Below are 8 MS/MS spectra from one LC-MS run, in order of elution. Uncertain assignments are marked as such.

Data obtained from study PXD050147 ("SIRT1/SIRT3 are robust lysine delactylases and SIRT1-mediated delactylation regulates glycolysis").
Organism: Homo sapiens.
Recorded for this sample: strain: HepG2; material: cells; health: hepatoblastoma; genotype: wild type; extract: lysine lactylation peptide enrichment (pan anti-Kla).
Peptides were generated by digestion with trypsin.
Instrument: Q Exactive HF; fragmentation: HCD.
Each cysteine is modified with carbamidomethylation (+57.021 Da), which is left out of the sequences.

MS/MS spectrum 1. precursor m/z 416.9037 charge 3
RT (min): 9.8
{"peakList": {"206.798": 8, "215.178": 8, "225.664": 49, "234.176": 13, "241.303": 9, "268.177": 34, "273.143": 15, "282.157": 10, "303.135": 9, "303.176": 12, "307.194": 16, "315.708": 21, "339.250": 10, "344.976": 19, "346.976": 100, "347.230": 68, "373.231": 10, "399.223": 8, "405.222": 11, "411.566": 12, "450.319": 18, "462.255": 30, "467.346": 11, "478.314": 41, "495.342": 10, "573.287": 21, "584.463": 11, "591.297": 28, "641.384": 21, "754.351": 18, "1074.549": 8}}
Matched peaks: y2 = 347.230, b4-NH3 = 478.314, b2-NH3 = 268.177, y3 = 462.255, y4 = 591.297, y4-H2O = 573.287, b5-NH3 = 641.384, y5 = 754.351, a4 = 467.346, b4 = 495.342
Top hit: KRPIYEDK(lac)K
Confidence: 0.65
Next best: KRPIYEDKK(lac) (0.10)
The doubt is over which residue is modified.

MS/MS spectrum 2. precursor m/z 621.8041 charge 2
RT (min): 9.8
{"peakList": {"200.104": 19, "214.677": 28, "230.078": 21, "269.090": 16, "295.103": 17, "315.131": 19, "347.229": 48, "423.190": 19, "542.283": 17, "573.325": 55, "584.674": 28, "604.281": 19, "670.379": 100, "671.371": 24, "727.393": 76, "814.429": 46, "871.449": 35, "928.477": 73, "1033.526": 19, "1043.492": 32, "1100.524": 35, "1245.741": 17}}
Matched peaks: y5 = 670.379, y6 = 727.393, y9 = 928.477, y4 = 573.325, y2 = 347.229, y7 = 814.429, y11 = 1100.524, y8 = 871.449, y10 = 1043.492, int. GDG = 230.078, b4 = 315.131, b3 = 200.104
Top hit: AAGDGGSGPPEK(lac)K
Confidence: 0.80
Next best: AAGDGGSGPPEKK(lac) (0.10)
The doubt is over which residue is modified.

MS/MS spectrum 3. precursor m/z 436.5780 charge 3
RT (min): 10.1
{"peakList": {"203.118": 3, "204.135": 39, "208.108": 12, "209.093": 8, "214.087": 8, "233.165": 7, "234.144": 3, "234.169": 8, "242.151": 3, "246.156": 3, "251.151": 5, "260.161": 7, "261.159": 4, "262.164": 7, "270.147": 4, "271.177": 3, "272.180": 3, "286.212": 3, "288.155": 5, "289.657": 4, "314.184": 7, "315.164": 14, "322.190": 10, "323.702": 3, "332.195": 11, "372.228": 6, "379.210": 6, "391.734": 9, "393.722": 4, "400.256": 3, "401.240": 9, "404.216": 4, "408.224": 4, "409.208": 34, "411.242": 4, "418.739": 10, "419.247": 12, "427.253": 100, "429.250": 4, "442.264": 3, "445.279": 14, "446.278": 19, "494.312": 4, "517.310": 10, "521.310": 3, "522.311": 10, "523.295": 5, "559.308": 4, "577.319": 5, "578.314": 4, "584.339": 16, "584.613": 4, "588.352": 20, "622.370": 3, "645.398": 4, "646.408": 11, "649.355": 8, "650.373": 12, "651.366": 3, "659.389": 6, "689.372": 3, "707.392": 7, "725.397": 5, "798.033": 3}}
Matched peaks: y5 = 588.352, y3 = 446.278, y4 = 517.310, b3 = 379.210, y6 = 659.389, b2 = 251.151, b5^2 = 289.657, b5 = 578.314, y3-NH3 = 429.250, y2 = 246.156
Top hit: IHQAQAAAAK(lac)AR
Confidence: 0.40

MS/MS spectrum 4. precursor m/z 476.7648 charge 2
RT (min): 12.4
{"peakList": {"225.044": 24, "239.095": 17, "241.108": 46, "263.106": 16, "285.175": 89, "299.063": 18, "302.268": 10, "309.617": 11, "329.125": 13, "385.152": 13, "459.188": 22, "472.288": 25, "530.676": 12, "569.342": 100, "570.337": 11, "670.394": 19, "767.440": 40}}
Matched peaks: y4 = 569.342, y4^2 = 285.175, y6 = 767.440, y3 = 472.288, y5 = 670.394
Top hit: NAPTPPK(lac)R
Confidence: 0.90
Modifications: lactylation on K7

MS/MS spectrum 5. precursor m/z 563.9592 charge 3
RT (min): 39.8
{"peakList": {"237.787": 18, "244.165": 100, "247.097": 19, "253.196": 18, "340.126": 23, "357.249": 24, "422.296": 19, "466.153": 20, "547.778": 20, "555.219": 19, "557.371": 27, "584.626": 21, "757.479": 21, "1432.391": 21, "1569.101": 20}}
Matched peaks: y2 = 244.165, y5 = 557.371, y3 = 357.249, b3 = 340.126, y6 = 757.479, b5 = 555.219
Top hit: SDHNTSTSTK(lac)SLLPK via the M+2 peak
Confidence: 0.40

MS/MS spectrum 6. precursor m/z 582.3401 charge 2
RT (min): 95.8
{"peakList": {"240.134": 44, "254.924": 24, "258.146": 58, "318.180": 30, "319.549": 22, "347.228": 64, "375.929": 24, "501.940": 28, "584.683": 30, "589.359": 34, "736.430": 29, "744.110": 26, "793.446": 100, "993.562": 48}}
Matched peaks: y6 = 793.446, y2 = 347.228, b3 = 258.146, y8 = 993.562, b3-H2O = 240.134, y4 = 589.359, int. LGF = 318.180, y5 = 736.430
Top hit: GLSLGFLEK(lac)K
Confidence: 0.65
Next best: GLSLGFLEKK(lac) (0.10)
The doubt is over which residue is modified.

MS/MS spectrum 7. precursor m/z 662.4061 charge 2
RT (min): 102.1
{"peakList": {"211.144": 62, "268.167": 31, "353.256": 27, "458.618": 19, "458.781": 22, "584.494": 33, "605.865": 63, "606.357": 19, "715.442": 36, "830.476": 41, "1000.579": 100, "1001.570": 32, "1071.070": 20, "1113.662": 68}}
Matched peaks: y8 = 1000.579, y9 = 1113.662, y10^2 = 605.865, b2 = 211.144, y6 = 830.476, y5 = 715.442, int. PLG = 268.167
Top hit: IPLGLDLK(lac)NLR
Confidence: 0.85
Modifications: lactylation on K8

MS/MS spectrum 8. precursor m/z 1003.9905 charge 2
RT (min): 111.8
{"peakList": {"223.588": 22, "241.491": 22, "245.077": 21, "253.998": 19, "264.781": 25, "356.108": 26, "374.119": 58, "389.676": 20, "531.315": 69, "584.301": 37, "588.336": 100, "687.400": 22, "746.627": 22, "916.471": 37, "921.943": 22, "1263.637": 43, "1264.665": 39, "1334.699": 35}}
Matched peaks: y5 = 588.336, y4 = 531.315, b3 = 374.119, y11 = 1263.637, y8 = 916.471, y12 = 1334.699, b3-H2O = 356.108, y6 = 687.400, b16-H2O^2 = 921.943, b2 = 245.077
Top hit: EDELWASFLNDVGPK(lac)SK
Confidence: 0.80
Next best: EDELWASFLNDVGPKSK(lac) (0.05)
The doubt is over which residue is modified.